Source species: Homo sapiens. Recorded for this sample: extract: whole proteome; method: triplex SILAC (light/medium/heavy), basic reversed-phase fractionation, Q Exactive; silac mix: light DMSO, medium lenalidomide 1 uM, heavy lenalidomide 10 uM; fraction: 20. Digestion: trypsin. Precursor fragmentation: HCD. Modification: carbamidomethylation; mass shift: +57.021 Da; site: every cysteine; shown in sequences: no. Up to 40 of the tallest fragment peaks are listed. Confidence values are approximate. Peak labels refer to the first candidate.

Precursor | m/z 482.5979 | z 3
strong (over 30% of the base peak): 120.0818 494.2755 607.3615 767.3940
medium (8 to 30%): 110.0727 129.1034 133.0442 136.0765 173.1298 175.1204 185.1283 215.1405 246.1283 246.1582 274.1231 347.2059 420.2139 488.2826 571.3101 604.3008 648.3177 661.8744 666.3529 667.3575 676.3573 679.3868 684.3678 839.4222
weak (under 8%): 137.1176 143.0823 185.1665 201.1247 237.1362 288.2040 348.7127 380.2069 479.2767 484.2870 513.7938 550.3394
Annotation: y1+ +R = 175.1204 | y2+ +A = 246.1582 | y3+ +T = 347.2059 | y4+ +F = 494.2755 | y5+ +I = 607.3615 | y6+ +C = 767.3940 | b3+ +NKH = 380.2069 | b4+ +V = 479.2767 | b6+ +SL = 679.3868 | b7+ +C = 839.4222 | b7++ = 420.2139 | int. SL-CO = 173.1298 | int. SL = 201.1247 | int. HV = 237.1362 | int. LC-CO = 246.1283 | int. LC = 274.1231 | H immonium = 110.0727 | F immonium = 120.0818 | C(cam) immonium = 133.0442
Proposed peptide: NKHVSLCIFTAR, probability 99%
Mods: only the fixed ones | Calculated mass: 1444.7609 Da | Cleavages seen: 8 of 11 | Organism: Homo sapiens | Observed mass: 1444.772 Da